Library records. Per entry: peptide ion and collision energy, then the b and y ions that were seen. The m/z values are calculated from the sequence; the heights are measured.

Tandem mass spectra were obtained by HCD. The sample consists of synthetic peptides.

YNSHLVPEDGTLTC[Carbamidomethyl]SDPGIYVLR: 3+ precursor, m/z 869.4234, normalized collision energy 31
175.119	7	y1
278.114	1	b2
288.203	5	y2
332.213	1	y5²⁺
387.271	5	y3
409.250	9	y7²⁺
502.204	7	b4
528.243	1	b9²⁺
550.335	17	y4
556.754	1	b10²⁺
607.278	3	b11²⁺
615.289	22	b5
640.819	3	y11²⁺
663.419	3	y5
714.357	52	b6
720.440	8	y6
817.493	100	y7
932.520	8	y8
940.452	3	b8
946.957	1	y17²⁺
1019.552	15	y9
1055.479	3	b9
1112.501	3	b10
1179.583	16	y10
1213.548	5	b11
1280.630	15	y11
1326.632	2	b12
1393.714	3	y12

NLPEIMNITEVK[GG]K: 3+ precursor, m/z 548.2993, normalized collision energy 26
147.113	2	y1
228.134	16	b2
359.708	3	y5²⁺
389.251	4	y2
473.272	2	y7²⁺
488.319	6	y3
538.792	3	y8²⁺
567.314	2	b5
595.334	2	y9²⁺
617.362	10	y4
659.855	1	y10²⁺
698.354	7	b6
708.382	100	y11²⁺
718.409	23	y5
764.924	1	y12²⁺
812.397	5	b7
831.493	3	y6
945.536	4	y7
1076.577	4	y8
1189.661	3	y9

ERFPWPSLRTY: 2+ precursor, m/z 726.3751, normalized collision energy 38
182.081	14	y1
283.129	15	y2
286.151	70	b2
358.679	2	b5²⁺
368.703	2	y6²⁺
407.206	1	b6²⁺
433.219	20	b3
439.230	6	y3
552.314	5	y4
583.803	2	y9²⁺
585.314	29	b9²⁺
635.838	14	b10²⁺
639.346	9	y5
661.854	41	y10²⁺
716.352	53	b5
736.399	100	y6
900.436	15	b7
922.478	22	y7
1013.520	9	b8
1019.531	85	y8
1166.599	39	y9

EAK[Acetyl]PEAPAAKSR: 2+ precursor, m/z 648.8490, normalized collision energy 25
262.151	2	y2
371.193	46	b3
390.246	1	y3
463.756	23	y9²⁺
548.809	26	y10²⁺
584.328	3	y11²⁺
629.373	15	y6
668.325	3	b6
700.410	7	y7
829.453	3	y8
926.505	100	y9

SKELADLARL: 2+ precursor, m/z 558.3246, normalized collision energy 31
132.102	9	y1
216.134	37	b2
345.177	39	b3
359.240	9	y3
458.261	15	b4
472.324	21	y4
492.777	6	b9²⁺
514.809	12	y9²⁺
587.351	21	y5
658.388	50	y6
771.472	56	y7
828.446	4	b8
900.515	100	y8

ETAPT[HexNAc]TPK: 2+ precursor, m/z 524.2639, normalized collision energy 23
231.098	33	b2
244.166	13	y2
302.135	15	b3
345.213	5	y3
373.700	30	y5²⁺
746.393	100	y5
817.430	68	y6

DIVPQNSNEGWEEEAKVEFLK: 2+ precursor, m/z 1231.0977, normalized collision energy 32
147.113	8	y1
229.118	60	b2
260.197	9	y2
328.187	8	b3
407.265	21	y3
536.308	22	y4
635.376	17	y5
763.471	10	y6
834.508	12	y7
897.931	1	y15²⁺
954.952	6	y16²⁺
963.551	8	y8
1018.982	4	y17²⁺
1067.508	100	y18²⁺
1092.594	9	y9
1117.042	6	y19²⁺
1221.636	12	y10
1407.715	5	y11
1464.737	15	y12
1593.780	5	y13
1707.822	4	y14
1794.854	5	y15
1908.897	6	y16

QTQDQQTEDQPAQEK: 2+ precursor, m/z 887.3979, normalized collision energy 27
147.113	7	y1
230.114	10	b2
276.155	15	y2
358.172	6	b3
404.214	14	y3
473.199	15	b4
475.251	6	y4
572.304	100	y5
601.258	9	b5
651.302	3	y11²⁺
700.362	18	y6
729.316	5	b6
772.845	10	y13²⁺
815.389	26	y7
823.369	4	y14²⁺
830.364	3	b7
944.432	27	y8
959.406	3	b8
1045.480	55	y9
1074.433	6	b9
1173.538	24	y10
1202.492	10	b10
1301.597	12	y11
1370.582	2	b12
1416.624	19	y12
1498.641	1	b13
1544.682	6	y13